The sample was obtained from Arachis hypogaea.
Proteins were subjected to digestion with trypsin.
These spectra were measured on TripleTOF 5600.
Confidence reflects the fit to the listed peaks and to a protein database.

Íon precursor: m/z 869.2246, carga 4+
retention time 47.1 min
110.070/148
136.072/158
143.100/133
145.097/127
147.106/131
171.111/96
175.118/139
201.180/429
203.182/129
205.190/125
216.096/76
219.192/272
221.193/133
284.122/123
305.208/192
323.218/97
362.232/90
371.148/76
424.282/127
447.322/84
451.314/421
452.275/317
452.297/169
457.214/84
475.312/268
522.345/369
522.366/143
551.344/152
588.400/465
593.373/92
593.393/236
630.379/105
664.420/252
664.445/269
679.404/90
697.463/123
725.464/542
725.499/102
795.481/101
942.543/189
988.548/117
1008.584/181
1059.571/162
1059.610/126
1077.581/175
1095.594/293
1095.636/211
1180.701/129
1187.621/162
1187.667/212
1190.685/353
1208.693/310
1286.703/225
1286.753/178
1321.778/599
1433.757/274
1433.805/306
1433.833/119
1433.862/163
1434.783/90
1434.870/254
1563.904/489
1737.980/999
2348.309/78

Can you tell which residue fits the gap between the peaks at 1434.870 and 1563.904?
The gap is 129.034, which matches glutamate (E), residue mass 129.043.

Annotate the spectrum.
451.31: y1
522.35: y2
593.39: y3
664.42: y4
795.48: y5
942.54: y6
362.23: b1
475.31: b2
588.40: b3
725.46: b4
1008.58: b7
1095.59: b8
1208.69: b9
1321.78: b10
1434.87: b11
1563.90: b12
2348.31: b21
1434.78: y26-H2O++
1077.58: b8-H2O
1190.69: b9-H2O
447.32: a2
697.46: a4
1180.70: a9
171.11: int. GI
216.10: int. NT
284.12: int. PGE
110.07: imm(H)

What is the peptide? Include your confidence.
[iTRAQ8plex]-GLIHPGESILIEPTSGNTGIGLAFMAAAK[iTRAQ8plex], near certain, 99%

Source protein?
Cysteine synthase (Ahy_A09g044323, A0A445BK32), residues 64 to 92; number of other genes with the same peptide: 1.

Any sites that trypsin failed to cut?
No missed sites.

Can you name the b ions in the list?
b1, b2, b3, b4, b7, b8, b9, b10, b11, b12 and b21.